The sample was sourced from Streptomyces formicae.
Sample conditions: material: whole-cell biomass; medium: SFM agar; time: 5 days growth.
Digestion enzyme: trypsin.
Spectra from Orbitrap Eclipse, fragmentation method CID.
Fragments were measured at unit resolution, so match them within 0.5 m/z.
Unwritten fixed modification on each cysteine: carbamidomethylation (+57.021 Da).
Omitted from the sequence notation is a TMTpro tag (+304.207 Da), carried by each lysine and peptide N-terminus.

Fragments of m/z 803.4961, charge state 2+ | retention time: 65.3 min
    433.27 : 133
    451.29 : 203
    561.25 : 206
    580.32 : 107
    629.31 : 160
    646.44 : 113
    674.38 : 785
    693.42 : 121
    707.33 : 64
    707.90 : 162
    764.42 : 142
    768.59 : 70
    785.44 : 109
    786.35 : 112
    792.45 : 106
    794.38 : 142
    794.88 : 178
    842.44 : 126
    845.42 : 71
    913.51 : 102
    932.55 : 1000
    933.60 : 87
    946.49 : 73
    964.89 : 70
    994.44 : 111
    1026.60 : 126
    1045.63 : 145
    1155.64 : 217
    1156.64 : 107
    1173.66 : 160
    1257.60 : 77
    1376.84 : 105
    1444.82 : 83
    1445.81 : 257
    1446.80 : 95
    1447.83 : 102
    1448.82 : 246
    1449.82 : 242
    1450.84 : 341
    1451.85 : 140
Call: QQLPAALEK (confident)
Chemical formula: C60[13C]14H126N14[15N]4O20
Mass error: +1.8 ppm
Bonds covered: 7 of 8
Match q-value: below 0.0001
Source protein: beta-N-acetylhexosaminidase (KY5_2925c, A0A291Q8Z3)
Protein's organism: Streptomyces formicae
Precursor neutral mass: 1604.978 Da
Interpreted peaks: 451.29 -> y1, 580.32 -> y2, 693.42 -> y3, 764.42 -> y4, 932.55 -> y6, 1045.63 -> y7, 1173.66 -> y8, 433.27 -> b1, 561.25 -> b2, 674.38 -> b3, 842.44 -> b5, 913.51 -> b6, 1026.60 -> b7, 1155.64 -> b8, 646.44 -> a3, 794.38 -> p-H2O^2, 933.60 -> y6+i